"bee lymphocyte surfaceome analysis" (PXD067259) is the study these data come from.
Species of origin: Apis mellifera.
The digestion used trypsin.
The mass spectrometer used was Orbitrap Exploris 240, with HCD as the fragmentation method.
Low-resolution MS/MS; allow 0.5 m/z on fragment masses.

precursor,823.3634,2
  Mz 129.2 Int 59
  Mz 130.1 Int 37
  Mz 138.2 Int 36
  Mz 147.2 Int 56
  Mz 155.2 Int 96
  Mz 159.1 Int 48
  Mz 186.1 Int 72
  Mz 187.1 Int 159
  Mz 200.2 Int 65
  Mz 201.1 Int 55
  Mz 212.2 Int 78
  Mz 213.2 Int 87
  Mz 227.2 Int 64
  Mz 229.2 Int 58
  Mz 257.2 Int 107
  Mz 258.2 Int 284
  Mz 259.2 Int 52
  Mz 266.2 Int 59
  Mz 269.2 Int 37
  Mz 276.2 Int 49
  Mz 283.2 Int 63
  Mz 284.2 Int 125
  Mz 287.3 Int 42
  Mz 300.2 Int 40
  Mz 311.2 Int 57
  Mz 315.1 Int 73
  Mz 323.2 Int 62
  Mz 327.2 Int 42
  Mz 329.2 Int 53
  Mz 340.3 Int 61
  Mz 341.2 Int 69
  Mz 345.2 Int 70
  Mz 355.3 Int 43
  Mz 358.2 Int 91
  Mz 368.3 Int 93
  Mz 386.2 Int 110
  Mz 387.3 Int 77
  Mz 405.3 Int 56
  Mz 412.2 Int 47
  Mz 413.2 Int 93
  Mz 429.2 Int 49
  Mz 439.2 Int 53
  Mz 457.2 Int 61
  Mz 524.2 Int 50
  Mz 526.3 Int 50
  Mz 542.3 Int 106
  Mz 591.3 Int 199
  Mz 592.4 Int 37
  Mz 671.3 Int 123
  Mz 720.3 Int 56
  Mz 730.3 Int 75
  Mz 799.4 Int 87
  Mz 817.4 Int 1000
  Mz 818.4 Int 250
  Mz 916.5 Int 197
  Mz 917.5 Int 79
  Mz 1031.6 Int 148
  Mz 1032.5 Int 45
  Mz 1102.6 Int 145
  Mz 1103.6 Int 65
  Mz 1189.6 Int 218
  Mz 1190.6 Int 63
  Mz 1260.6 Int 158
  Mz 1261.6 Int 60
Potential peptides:
* AGAGEASADVPEGEEEK | 99%
Formula: C66H104N18O31; Calculated monoisotopic mass: 1644.7115 Da; Neutral mass: 1644.712 Da; Stretches of unproven order: A1-A3, G13-E14
Peak labels:
mz,ion
147.2,y1
276.2,y2
405.3,y3
591.3,y5
720.3,y6
817.4,y7
916.5,y8
1031.6,y9
1102.6,y10
1189.6,y11
1260.6,y12
200.2,b3
257.2,b4
386.2,b5
457.2,b6
730.3,b9
258.2,y2-H2O
799.4,y7-H2O
368.3,b5-H2O
439.2,b6-H2O
526.3,b7-H2O
229.2,a4
358.2,a5
429.2,a6
592.4,y5 isotope
818.4,y7 isotope
917.5,y8 isotope
1032.5,y9 isotope
1103.6,y10 isotope
1190.6,y11 isotope
1261.6,y12 isotope